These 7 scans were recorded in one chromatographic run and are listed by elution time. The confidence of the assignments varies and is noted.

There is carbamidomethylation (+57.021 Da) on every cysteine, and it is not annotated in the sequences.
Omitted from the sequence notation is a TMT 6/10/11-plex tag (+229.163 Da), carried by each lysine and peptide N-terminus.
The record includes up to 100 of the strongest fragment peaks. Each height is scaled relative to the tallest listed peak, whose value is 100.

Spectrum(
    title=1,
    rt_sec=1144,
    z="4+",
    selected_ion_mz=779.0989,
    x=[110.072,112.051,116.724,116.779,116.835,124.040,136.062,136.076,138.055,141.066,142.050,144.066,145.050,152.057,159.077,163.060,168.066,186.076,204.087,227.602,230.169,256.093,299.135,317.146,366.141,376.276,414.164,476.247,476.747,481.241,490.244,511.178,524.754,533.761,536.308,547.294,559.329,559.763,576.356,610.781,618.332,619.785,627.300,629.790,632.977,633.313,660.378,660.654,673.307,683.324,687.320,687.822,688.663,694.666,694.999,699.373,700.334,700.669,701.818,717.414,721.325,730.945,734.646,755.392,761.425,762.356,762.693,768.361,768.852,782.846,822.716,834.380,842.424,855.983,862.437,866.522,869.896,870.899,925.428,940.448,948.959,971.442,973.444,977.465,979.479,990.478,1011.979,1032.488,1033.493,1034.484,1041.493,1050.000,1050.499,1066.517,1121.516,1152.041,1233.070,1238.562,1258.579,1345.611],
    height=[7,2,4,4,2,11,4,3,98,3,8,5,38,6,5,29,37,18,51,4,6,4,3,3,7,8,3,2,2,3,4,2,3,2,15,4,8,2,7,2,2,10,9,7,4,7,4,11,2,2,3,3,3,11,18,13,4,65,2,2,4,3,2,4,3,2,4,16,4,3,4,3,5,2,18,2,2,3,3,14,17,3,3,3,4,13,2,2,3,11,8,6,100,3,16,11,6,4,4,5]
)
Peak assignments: 110.072 (Imm-H) | 136.076 (Imm-Y) | 138.055 (ox HexNAc fragment) | 144.066 (ox HexNAc fragment) | 168.066 (ox HexNAc-2H2O) | 186.076 (ox HexNAc-H2O) | 204.087 (ox HexNAc) | 230.169 (whole tag) | 366.141 (ox HexHexNAc) | 376.276 (y1) | 536.308 (y2) | 629.790 (y8 2+) | 632.977 (Y0 3+) | 633.313 (Y0 3+ isotope) | 673.307 (y9 2+) | 699.373 (y3) | 700.669 (Y1 3+) | 768.361 (Y2 3+) | 862.437 (y4) | 948.959 (Y0 2+) | 977.465 (y5) | 1034.484 (y6) | 1050.499 (Y1 2+) | 1121.516 (y7) | 1152.041 (Y2 2+) | 1233.070 (Y3 2+) | 1258.579 (y8) | 1345.611 (y9)
Best match: ANHSHSGDYYCK carrying about 1216 Da of N-glycan of unsettled composition (highly likely, 90%)

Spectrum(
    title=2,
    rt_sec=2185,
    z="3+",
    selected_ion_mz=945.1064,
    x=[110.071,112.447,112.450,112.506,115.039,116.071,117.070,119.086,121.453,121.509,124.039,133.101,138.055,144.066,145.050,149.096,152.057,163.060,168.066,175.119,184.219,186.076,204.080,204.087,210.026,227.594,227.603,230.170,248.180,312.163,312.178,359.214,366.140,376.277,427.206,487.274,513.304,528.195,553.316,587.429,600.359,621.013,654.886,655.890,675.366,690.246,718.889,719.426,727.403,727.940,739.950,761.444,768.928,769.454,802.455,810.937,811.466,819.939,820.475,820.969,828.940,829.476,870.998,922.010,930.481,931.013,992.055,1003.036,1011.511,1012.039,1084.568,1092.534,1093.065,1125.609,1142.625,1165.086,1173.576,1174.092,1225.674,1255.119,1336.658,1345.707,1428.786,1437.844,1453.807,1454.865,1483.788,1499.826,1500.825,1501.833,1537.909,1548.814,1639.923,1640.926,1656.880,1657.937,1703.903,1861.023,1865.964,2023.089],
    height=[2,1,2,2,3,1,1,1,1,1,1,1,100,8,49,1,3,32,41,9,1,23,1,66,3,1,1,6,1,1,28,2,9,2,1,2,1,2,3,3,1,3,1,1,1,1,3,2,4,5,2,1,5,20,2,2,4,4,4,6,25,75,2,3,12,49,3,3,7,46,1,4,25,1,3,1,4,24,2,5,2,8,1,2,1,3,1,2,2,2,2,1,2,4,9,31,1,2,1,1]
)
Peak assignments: 110.071 (Imm-H) | 138.055 (ox HexNAc fragment) | 144.066 (ox HexNAc fragment) | 168.066 (ox HexNAc-2H2O) | 175.119 (y1) | 186.076 (ox HexNAc-H2O) | 204.087 (ox HexNAc) | 230.170 (whole tag) | 312.178 (y2) | 359.214 (b1) | 366.140 (ox HexHexNAc) | 427.206 (y3) | 487.274 (b2) | 528.195 (ox Hex2HexNAc) | 600.359 (b3) | 727.403 (Y0 2+) | 828.940 (Y1 2+) | 930.481 (Y2 2+) | 1011.511 (Y3 2+) | 1092.534 (Y4 2+) | 1125.609 (b8-NH3) | 1142.625 (b8) | 1173.576 (Y5 2+) | 1453.807 (Y0) | 1656.880 (Y1)
Best match: EQINISLDHR, glycosylated (about 1379 Da of glycan, composition uncertain), taking the precursor as the M+1 isotope peak (highly likely, 90%)

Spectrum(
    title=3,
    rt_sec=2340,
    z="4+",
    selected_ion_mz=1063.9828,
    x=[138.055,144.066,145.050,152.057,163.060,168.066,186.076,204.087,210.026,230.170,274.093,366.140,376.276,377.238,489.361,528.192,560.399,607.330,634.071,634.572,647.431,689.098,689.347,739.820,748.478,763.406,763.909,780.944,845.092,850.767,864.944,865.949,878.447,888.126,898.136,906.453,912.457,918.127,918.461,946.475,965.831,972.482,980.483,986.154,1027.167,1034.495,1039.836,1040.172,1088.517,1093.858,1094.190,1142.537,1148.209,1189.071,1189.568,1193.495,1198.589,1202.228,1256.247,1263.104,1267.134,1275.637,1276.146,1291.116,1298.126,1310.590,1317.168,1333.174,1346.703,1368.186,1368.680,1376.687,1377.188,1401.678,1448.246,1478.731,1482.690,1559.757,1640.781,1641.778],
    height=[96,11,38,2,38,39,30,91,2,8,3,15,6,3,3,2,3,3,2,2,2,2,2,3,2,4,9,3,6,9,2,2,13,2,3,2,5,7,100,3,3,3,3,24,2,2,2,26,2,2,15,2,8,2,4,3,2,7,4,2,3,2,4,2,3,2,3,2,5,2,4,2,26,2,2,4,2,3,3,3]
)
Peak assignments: 138.055 (ox HexNAc fragment) | 144.066 (ox HexNAc fragment) | 168.066 (ox HexNAc-2H2O) | 186.076 (ox HexNAc-H2O) | 204.087 (ox HexNAc) | 230.170 (whole tag) | 366.140 (ox HexHexNAc) | 376.276 (y1) | 377.238 (b1) | 489.361 (y2) | 528.192 (ox Hex2HexNAc) | 560.399 (y3) | 607.330 (b3) | 647.431 (y4) | 689.098 (Y1 4+) | 689.347 (Y1 4+ isotope) | 739.820 (b9 2+) | 748.478 (y5) | 850.767 (Y0 3+) | 918.461 (Y1 3+) | 972.482 (y14 2+) | 986.154 (Y2 3+) | 1040.172 (Y3 3+) | 1094.190 (Y4 3+) | 1148.209 (Y5 3+) | 1193.495 (b7) | 1275.637 (Y0 2+) | 1276.146 (Y0 2+ isotope) | 1377.188 (Y1 2+) | 1478.731 (Y2 2+) | 1559.757 (Y3 2+) | 1640.781 (Y4 2+)
Best match: FTECCHEERPLNTSALK carrying about 1703 Da of N-glycan of unsettled composition (highly likely, 90%)

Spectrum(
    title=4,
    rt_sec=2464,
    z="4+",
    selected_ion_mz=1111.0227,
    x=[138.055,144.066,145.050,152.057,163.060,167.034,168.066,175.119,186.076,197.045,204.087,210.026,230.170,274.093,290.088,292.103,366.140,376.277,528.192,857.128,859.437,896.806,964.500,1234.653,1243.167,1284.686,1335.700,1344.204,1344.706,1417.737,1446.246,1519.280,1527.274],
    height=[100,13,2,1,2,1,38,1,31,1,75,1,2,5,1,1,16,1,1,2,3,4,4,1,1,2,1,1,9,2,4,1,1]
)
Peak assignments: no ion series assigned
Best match: no peptide assigned

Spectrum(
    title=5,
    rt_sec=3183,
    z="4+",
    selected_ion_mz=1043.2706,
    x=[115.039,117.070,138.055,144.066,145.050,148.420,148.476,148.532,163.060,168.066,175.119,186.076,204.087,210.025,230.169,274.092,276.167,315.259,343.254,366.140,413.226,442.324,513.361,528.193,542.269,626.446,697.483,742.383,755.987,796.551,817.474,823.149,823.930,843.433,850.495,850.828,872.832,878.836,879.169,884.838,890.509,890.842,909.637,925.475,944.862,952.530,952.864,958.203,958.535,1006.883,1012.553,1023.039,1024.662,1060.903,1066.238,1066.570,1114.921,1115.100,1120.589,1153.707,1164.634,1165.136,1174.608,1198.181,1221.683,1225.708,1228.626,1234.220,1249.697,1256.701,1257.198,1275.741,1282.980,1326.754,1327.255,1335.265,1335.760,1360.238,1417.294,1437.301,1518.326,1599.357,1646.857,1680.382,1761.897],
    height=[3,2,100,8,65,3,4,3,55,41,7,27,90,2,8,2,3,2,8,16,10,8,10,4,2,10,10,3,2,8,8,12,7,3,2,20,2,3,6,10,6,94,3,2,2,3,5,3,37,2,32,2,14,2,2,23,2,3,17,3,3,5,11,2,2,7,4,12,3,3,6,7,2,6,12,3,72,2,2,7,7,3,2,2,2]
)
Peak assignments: 138.055 (ox HexNAc fragment) | 144.066 (ox HexNAc fragment) | 168.066 (ox HexNAc-2H2O) | 175.119 (y1) | 186.076 (ox HexNAc-H2O) | 204.087 (ox HexNAc) | 230.169 (whole tag) | 276.167 (y2) | 315.259 (a1) | 343.254 (b1) | 366.140 (ox HexHexNAc) | 413.226 (y3) | 442.324 (b2) | 513.361 (b3) | 528.193 (ox Hex2HexNAc) | 542.269 (y4) | 626.446 (b4) | 697.483 (b5) | 742.383 (y6) | 755.987 (b10 2+) | 796.551 (b6) | 823.149 (Y0 3+) | 843.433 (y7) | 890.842 (Y1 3+) | 909.637 (b7) | 958.535 (Y2 3+) | 1012.553 (Y3 3+) | 1024.662 (b8) | 1066.570 (Y4 3+) | 1120.589 (Y5 3+) | 1153.707 (b9) | 1234.220 (Y0 2+) | 1335.760 (Y1 2+) | 1437.301 (Y2 2+) | 1518.326 (Y3 2+) | 1599.357 (Y4 2+) | 1680.382 (Y5 2+)
Best match: LVAIAVIDEKNTSLEHTR carrying about 1703 Da of N-glycan of unsettled composition (highly likely, 90%)

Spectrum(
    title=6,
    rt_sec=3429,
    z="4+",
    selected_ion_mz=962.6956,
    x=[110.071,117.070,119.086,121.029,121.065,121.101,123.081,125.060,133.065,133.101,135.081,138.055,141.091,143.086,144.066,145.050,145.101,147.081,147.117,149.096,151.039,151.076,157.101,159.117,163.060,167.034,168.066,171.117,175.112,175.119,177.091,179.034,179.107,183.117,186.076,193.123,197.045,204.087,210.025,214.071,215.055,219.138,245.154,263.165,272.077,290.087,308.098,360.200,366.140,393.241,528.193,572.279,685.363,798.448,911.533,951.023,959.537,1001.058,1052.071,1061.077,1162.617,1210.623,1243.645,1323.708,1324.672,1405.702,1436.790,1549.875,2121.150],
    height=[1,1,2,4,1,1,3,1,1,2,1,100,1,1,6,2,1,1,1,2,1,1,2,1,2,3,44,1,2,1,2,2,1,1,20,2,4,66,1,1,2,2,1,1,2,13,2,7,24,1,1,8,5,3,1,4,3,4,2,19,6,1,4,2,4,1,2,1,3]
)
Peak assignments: 138.055 (ox HexNAc fragment) | 144.066 (ox HexNAc fragment) | 168.066 (ox HexNAc-2H2O) | 175.119 (y1) | 186.076 (ox HexNAc-H2O) | 204.087 (ox HexNAc) | 290.087 (ox NeuGc-H2O) | 308.098 (ox NeuGc) | 360.200 (y3) | 366.140 (ox HexHexNAc) | 528.193 (ox Hex2HexNAc) | 572.279 (y5) | 685.363 (y6) | 798.448 (y7) | 911.533 (y8) | 959.537 (Y0 2+) | 1061.077 (Y1 2+) | 1162.617 (Y2 2+) | 1243.645 (Y3 2+) | 1324.672 (Y4 2+) | 1405.702 (Y5 2+) | 2121.150 (Y1)
Best match: YTGNASALLILPDQGR with an N-glycan of about 1930 Da, composition not settled (highly likely, 90%)

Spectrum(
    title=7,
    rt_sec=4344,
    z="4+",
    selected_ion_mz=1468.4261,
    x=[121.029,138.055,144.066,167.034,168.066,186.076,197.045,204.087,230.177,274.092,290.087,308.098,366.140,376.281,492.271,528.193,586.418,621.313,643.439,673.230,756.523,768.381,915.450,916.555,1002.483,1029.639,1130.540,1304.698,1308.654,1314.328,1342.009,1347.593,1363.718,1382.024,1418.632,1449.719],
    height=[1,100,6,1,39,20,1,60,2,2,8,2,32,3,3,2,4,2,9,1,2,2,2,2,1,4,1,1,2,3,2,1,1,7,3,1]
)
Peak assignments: 138.055 (ox HexNAc fragment) | 144.066 (ox HexNAc fragment) | 168.066 (ox HexNAc-2H2O) | 186.076 (ox HexNAc-H2O) | 204.087 (ox HexNAc) | 290.087 (ox NeuGc-H2O) | 308.098 (ox NeuGc) | 366.140 (ox HexHexNAc) | 376.281 (y1) | 492.271 (b2) | 528.193 (ox Hex2HexNAc) | 586.418 (y3) | 621.313 (b3) | 643.439 (y4) | 756.523 (y5) | 768.381 (b4) | 915.450 (b5) | 916.555 (y6) | 1002.483 (b6) | 1029.639 (y7) | 1130.540 (b7) | 1304.698 (y9) | 1314.328 (Y0 3+) | 1347.593 (b9) | 1382.024 (Y1 3+) | 1418.632 (b10) | 1449.719 (Y2 3+)
Best match: FDEFFSQGCAPGYEKNSTLCDLCIGPLK carrying about 1930 Da of N-glycan of unsettled composition (highly likely, 90%)

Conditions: Sampled organism(s): Mus musculus. Experimental condition: strain: C57BL/6N; material: small intestine; extract: glycopeptide enriched (ZIC-HILIC); sex: 5 male and 5 female mice plus pooled reference in one TMT set. The proteins were cleaved with trypsin. The peptide ions were fragmented by HCD; the mass spectrometer was Orbitrap Exploris 240.